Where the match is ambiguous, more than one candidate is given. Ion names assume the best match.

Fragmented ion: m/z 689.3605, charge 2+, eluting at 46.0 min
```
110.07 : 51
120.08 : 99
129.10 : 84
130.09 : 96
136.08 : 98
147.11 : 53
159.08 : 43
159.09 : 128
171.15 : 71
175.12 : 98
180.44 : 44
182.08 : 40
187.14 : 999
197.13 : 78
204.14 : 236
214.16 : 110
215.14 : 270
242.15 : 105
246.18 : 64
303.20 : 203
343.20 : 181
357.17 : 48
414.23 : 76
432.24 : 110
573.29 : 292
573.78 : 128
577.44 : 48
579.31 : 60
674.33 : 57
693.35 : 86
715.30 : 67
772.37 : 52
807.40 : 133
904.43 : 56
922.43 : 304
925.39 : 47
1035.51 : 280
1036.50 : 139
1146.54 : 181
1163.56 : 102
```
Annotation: 187.14 a2, 922.43 y7, 573.29 y9-H2O++, 1035.51 y8, 215.14 b2, 343.20 b3, 1146.54 y9-NH3, 807.40 y6, 573.78 y9-NH3++, 432.24 y3, 214.16 int(LQ-CO), 242.15 int(LQ), 1163.56 y9, 120.08 imm. F, 130.09 y1-NH3, 693.35 y5, 129.10 y1-H2O, 197.13 b2-H2O, 414.23 y3-H2O, 246.18 y2, 579.31 y4, 904.43 y7-H2O, 147.11 y1
Interpretation: TLQLDNNFE[Carbamidomethyl]VK
Probability: 70%
Other candidates: other, probability 30%
Measured neutral mass: 1376.706 Da

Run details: The sample was obtained from Homo sapiens. The proteins had been digested by trypsin. The instrument in this experiment was Q Exactive; ions were fragmented by HCD.